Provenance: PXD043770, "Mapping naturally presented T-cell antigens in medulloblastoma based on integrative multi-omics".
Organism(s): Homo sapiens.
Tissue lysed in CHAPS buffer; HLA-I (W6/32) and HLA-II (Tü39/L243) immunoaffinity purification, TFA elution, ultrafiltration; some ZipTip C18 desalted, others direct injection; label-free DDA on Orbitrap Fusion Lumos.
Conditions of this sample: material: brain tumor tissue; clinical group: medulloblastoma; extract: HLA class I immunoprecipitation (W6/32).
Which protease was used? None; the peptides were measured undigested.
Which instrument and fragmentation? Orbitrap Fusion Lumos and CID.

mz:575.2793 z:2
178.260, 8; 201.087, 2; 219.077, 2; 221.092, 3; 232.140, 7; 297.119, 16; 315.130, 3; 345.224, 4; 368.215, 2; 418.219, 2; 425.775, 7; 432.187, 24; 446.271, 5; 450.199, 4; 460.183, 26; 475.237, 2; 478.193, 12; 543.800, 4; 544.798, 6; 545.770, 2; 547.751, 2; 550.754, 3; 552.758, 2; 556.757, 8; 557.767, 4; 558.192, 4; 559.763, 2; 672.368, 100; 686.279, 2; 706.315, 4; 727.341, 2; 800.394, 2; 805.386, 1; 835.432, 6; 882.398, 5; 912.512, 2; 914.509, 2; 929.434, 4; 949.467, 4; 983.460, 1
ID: EANYPETLGR
ID confidence: near certain
Precursor mass error: -1.9 ppm
Cleavages seen: 6 of 9
Protein: SEC14-like protein 1 (SEC14L1, Q92503)
Protein's organism: Homo sapiens
Peak identities: {"b2": 201.087, "y2": 232.140, "b3-H2O": 297.119, "b3": 315.130, "y3": 345.224, "y7++": 418.219, "y4": 446.271, "a4": 450.199, "b4-H2O": 460.183, "y8++": 475.237, "b4": 478.193, "y6": 672.368, "b6-H2O": 686.279, "y7": 835.432, "y8": 949.467}